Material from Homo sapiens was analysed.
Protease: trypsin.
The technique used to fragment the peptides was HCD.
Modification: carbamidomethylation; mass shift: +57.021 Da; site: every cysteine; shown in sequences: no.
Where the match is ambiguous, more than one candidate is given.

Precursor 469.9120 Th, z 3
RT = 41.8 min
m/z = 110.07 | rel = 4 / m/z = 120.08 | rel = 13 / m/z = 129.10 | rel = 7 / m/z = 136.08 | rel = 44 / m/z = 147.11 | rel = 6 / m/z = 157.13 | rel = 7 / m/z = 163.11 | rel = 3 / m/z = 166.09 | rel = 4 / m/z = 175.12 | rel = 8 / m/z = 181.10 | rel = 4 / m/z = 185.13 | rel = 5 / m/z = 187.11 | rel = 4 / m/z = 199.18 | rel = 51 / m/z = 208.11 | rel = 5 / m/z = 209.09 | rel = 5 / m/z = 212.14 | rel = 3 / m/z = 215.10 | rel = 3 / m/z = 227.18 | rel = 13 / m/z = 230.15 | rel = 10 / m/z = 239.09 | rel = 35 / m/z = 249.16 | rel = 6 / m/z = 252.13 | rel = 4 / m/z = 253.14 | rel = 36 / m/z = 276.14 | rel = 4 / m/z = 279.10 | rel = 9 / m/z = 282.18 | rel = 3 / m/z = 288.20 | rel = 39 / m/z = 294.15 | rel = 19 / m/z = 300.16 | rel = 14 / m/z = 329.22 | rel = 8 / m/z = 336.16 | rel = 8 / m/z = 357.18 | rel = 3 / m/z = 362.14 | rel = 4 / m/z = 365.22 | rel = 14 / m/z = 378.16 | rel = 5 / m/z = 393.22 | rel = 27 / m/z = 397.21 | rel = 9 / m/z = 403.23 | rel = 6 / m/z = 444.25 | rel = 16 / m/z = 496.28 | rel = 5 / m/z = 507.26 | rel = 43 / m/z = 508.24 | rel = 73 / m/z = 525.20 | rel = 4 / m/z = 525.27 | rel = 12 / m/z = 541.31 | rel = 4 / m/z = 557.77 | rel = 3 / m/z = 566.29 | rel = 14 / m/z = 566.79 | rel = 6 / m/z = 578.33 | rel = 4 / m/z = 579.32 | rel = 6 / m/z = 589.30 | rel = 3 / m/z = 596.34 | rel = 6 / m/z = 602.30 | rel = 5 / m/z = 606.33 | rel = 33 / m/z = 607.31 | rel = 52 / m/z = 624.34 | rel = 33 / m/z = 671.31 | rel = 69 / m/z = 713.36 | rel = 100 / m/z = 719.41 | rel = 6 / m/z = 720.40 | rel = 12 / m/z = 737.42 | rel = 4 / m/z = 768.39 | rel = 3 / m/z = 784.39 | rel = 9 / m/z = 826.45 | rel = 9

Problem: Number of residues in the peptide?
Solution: 12 residues long.

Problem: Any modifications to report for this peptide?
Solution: Yes, this peptide has oxidation on M11.

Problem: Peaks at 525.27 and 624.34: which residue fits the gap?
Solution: That is a gap of 99.07, so it matches valine (V) (residue mass 99.07).

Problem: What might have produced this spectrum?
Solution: QPALDVLYDVM[+15.9949]K
Certainty: almost certain

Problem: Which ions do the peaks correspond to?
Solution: {"y1-18": 129.10, "Y immonium": 136.08, "y1": 147.11, "int. AL-28": 157.13, "int. AL": 185.13, "int. DV-28": 187.11, "b2-18": 208.11, "b2-17": 209.09, "int. DV": 215.10, "y2-64": 230.15, "y2-18": 276.14, "int. YD": 279.10, "int. PAL": 282.18, "y2": 294.15, "int. ALD": 300.16, "y3-64": 329.22, "y5^2": 336.16, "int. DVM[+15.9949]": 362.14, "int. YDV": 378.16, "y3": 393.22, "int. PALD": 397.21, "y4-64": 444.25, "int. PALDV": 496.28, "b5-18": 507.26, "y4": 508.24, "int. YDVM[+15.9949]": 525.20, "b5": 525.27, "a6": 596.34, "b6-18": 606.33, "b6-17": 607.31, "b6": 624.34, "y5": 671.31, "b7-18": 719.41, "b7-17": 720.40, "b7": 737.42, "y6": 784.39}

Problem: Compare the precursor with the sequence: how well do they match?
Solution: By calculation the m/z is 469.9111, which means an error of +1.9 ppm.

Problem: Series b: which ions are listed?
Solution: b5, b6 and b7.

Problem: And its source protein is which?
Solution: Eukaryotic translation initiation factor 3 subunit A (EIF3A, Q14152), residues 25 to 36.